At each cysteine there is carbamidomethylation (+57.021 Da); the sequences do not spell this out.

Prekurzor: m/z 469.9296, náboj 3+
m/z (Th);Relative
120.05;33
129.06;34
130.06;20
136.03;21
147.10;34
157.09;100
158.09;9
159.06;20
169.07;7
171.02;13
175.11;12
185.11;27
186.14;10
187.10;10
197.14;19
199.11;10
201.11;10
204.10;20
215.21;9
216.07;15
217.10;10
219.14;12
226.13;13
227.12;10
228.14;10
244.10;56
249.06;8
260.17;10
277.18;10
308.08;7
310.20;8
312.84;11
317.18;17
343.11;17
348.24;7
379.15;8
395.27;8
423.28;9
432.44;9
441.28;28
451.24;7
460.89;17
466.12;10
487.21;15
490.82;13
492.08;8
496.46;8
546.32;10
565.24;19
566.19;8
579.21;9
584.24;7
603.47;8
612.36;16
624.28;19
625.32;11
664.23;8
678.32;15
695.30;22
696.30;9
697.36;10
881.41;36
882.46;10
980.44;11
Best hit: ALNEVWAHAVLGK - 99%
Mods: none | Chemical formula: C65H102N18O17 | Theoretical neutral mass: 1406.7670 Da | Precursor mass error: -0.0 ppm | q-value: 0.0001
Annotation:
ion	m/z
y1-H2O	129.06
y1	147.10
a2	157.09
Imm-W	159.06
b2	185.11
y2	204.10
y5++	244.10
y6++	312.84
y3	317.18
y8++	441.28
y5	487.21
y9++	490.82
b10++ or y10-H2O++	546.32
y11++	612.36
y6	624.28
y7-NH3	678.32
y7 or b6-H2O	695.30
y8	881.41
y8 13C	882.46
y9	980.44

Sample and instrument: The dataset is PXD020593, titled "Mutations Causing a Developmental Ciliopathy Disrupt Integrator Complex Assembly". The study covers Drosophila melanogaster and Homo sapiens. Conditions of this sample: strain: S2. Proteolysis was carried out with trypsin. Data acquired on Orbitrap Fusion. Fragment tolerance: 0.5 m/z.